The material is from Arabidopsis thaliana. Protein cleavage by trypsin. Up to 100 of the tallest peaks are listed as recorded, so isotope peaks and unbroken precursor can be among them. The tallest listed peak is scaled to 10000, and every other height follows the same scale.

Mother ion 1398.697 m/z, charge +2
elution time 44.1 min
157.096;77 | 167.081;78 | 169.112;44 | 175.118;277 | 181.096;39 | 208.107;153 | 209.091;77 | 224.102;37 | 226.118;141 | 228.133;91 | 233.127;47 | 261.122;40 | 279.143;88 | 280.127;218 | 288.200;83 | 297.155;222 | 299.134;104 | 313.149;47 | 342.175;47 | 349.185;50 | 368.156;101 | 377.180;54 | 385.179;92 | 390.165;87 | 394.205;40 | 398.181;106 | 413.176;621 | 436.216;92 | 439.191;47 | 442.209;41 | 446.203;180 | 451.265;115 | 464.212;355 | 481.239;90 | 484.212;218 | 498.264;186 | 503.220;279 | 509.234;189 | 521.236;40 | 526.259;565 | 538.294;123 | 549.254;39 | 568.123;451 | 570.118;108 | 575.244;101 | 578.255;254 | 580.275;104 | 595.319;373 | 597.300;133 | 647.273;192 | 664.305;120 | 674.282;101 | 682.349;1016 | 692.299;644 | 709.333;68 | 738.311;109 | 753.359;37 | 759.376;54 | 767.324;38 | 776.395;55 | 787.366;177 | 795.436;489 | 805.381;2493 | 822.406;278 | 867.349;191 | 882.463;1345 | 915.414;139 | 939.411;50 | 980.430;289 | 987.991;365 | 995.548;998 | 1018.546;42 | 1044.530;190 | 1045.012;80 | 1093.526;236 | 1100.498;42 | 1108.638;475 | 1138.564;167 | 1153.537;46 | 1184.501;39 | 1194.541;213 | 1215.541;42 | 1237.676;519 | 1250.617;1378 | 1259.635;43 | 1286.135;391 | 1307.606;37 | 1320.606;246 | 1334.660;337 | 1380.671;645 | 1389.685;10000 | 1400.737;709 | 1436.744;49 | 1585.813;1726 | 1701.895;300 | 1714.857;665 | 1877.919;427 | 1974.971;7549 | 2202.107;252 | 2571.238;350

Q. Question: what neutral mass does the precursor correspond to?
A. Applying (m/z − 1.00728) × 2 yields 2795.379 Da.

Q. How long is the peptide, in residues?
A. Residues: 26.

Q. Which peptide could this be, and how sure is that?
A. QPAPSGGNLPYEGQYEILSLSGSYIR, probability 0.99

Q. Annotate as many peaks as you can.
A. 1389.685 -> p-H2O^2, 1974.971 -> y17, 805.381 -> b9-NH3, 1585.813 -> y14, 1250.617 -> y23^2, 882.463 -> y8, 682.349 -> y6, 995.548 -> y9, 1400.737 -> y12, 1714.857 -> y15, 692.299 -> b8-NH3, 413.176 -> int PSGGN, 526.259 -> int PSGGNL, 1237.676 -> y11, 795.436 -> y7, 1108.638 -> y10, 1877.919 -> y16, 1286.135 -> y24^2, 595.319 -> y5, 987.991 -> y17^2, 464.212 -> b5-NH3, 1334.660 -> y25^2, 822.406 -> b9, 175.118 -> y1, 578.255 -> b7-NH3, 2202.107 -> y19, 297.155 -> b3, 280.127 -> b3-NH3, 1194.541 -> b12-NH3, 1044.530 -> y18^2, 208.107 -> b2-H2O, 226.118 -> b2, 538.294 -> y4, 451.265 -> y3, 738.311 -> int PYEGQY, 299.134 -> int PSGG, 575.244 -> int PYEGQ, 228.133 -> int NL, 481.239 -> b5, 279.143 -> b3-H2O, 390.165 -> int PYE, 288.200 -> y2, 209.091 -> b2-NH3, 377.180 -> b4-NH3, 233.127 -> int PY-CO, 313.149 -> int APSG, 342.175 -> int GGNL, 261.122 -> int PY, 521.236 -> b6-NH3, 394.205 -> b4

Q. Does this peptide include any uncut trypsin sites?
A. There are none.